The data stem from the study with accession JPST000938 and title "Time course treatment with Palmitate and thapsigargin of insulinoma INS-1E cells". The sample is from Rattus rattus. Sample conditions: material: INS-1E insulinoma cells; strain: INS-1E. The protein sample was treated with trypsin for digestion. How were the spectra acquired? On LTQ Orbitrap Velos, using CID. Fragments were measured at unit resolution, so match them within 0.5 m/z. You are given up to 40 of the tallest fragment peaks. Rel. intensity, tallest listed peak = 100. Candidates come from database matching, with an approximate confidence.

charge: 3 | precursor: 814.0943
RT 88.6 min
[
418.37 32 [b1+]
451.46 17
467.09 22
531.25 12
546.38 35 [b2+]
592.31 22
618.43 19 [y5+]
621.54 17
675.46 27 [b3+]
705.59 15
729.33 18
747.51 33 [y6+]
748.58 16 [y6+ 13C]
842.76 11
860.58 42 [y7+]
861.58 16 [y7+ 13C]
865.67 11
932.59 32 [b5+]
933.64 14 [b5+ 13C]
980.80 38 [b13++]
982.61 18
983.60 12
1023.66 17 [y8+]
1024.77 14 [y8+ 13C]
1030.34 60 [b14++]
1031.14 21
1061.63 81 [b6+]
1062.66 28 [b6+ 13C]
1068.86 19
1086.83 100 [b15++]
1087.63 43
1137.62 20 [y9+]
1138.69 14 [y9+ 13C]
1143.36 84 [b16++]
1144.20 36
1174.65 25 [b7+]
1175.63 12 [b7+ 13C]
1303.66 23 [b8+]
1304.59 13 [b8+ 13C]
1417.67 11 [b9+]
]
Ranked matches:
#1 (itraq8)-LQEQEELENYIEHVLLH (prob. 99%)
Modifications: an iTRAQ 8-plex tag on the N-terminus
Calculated mass: 2439.2589 Da
Precursor mass error: +0.9 ppm
Explained intensity: 73%
Peptide ends: one end was not made by the enzyme
Stretches of unproven order: Q4-E5